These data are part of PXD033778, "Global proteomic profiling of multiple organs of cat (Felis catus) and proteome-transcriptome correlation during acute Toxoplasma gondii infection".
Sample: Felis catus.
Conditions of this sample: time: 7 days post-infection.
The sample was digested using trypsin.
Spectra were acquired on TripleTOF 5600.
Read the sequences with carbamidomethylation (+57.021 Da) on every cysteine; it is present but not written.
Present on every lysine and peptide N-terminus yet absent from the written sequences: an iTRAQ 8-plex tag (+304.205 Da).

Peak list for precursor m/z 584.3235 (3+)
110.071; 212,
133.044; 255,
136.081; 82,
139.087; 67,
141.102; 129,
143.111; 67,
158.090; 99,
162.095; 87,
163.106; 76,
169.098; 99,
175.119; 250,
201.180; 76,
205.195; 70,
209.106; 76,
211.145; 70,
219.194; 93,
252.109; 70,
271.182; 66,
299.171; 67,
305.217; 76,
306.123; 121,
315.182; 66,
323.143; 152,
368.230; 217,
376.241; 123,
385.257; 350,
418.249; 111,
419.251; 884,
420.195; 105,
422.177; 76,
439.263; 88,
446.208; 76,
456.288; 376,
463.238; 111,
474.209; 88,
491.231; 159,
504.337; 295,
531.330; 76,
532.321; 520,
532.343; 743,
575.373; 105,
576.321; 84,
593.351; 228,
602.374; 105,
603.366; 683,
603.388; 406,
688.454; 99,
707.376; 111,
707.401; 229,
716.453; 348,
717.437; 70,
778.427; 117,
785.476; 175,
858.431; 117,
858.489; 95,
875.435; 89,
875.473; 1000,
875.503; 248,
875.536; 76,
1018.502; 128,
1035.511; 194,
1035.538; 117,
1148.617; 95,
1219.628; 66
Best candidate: NLALCPANHAPLR - 0.99
Elemental formula: C69[13C]7H127N24[15N]O20S | Mass error: -7.3 ppm | Share of listed intensity explained: 67% | Organism: Felis catus
What each peak is: 875.473: y8; 419.251: b1; 532.343: b2; 603.366: b3; 456.288: y4; 385.257: y3; 716.453: b4; 504.337: a2; 133.044: immonium C(cam); 175.119: y1; 707.401: y6; 593.351: y5; 368.230: y3-17; 110.071: immonium H; 1035.511: y9; 491.231: int(PANHA); 323.143: int(ANH); 141.102: int(PA-28); 1018.502: y9-17; 778.427: y7; 420.195: int(PANH); 575.373: a3; 158.090: y1-17; 169.098: int(PA); 858.489: b5-18; 1148.617: y10; 439.263: y4-17; 576.321: y5-17; 211.145: int(PL); 252.109: int(NH); 1219.628: y11